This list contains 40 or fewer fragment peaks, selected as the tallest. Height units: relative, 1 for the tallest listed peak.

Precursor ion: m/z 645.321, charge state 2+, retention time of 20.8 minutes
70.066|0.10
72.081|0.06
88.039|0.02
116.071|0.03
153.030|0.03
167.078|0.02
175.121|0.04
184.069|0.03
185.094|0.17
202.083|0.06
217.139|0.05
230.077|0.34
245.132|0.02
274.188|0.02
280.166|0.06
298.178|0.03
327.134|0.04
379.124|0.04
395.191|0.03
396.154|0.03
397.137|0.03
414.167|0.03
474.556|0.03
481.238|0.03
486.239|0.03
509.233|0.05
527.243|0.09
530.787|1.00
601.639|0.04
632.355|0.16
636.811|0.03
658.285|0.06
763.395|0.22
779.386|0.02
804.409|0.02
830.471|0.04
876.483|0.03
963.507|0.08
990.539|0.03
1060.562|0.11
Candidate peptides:
#1 NDPSIMGGMIVR | 99%
Modifications: none
Chemical formula: C53H92N16O17S2
Calculated mass: 1288.6268 Da
Explained intensity: 87%
Protein match: ATP synthase peripheral stalk subunit OSCP, mitochondrial (ATP5PO, A0A9L0SXV8)
Protein positions: 191-202
Order not fixed by the main ion series: N1-D2, G7-I10
Assigned peaks: 530.787 [y10²⁺], 230.077 [b2], 763.395 [y7], 185.094 [int PS], 632.355 [y6], 1060.562 [y10], 70.066 [imm P], 527.243 [b5], 963.507 [y9], 658.285 [b6], 202.083 [a2], 280.166 [int PSI-H2O], 72.081 [imm V], 509.233 [b5-H2O], 327.134 [b3], 175.121 [y1], 414.167 [b4], 876.483 [y8], 396.154 [b4-H2O], 636.811 [parent-NH3²⁺], 298.178 [int PSI], 486.239 [int PSIMG], 397.137 [b4-NH3], 245.132 [int IM], 88.039 [imm D], 274.188 [y2]

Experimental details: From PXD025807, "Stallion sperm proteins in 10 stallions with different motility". The sample comes from Equus caballus. Proteins were subjected to digestion with trypsin. For these spectra the fragmentation method was CID.